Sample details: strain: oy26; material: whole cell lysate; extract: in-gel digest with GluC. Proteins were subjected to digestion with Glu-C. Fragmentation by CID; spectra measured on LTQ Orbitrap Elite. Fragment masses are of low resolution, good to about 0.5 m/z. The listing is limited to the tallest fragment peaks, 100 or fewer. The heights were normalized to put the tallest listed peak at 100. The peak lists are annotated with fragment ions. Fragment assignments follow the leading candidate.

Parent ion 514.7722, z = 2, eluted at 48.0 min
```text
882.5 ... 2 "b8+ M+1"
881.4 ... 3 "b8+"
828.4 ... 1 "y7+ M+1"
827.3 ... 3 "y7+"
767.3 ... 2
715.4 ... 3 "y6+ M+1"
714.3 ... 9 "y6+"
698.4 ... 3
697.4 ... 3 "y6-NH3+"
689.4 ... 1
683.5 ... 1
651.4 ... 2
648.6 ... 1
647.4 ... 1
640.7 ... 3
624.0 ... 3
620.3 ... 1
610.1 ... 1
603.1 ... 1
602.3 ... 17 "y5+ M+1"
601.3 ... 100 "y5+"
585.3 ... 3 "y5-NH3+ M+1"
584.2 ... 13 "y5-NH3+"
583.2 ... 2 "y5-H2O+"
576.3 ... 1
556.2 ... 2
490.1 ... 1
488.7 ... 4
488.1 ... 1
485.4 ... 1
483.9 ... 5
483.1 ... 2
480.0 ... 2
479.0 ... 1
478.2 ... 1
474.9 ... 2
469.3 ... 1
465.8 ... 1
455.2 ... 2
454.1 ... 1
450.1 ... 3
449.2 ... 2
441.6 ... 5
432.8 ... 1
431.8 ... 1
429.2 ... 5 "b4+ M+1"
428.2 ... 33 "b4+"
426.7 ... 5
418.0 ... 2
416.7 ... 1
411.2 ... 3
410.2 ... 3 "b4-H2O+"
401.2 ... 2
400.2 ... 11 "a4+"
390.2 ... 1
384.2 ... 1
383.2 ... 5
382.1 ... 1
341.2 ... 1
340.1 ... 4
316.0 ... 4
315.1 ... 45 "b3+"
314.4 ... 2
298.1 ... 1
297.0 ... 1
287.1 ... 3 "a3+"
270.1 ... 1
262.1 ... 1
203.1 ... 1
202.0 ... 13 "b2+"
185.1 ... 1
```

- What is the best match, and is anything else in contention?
  SNLIPNKNE (confident, 99%)

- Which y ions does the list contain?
  y5, y6 and y7.

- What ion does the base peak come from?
  The peak at m/z 601.3 belongs to y5+, i.e. the last 5 residues (PNKNE), charge 1+.

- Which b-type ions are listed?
  b2, b3, b4 and b8.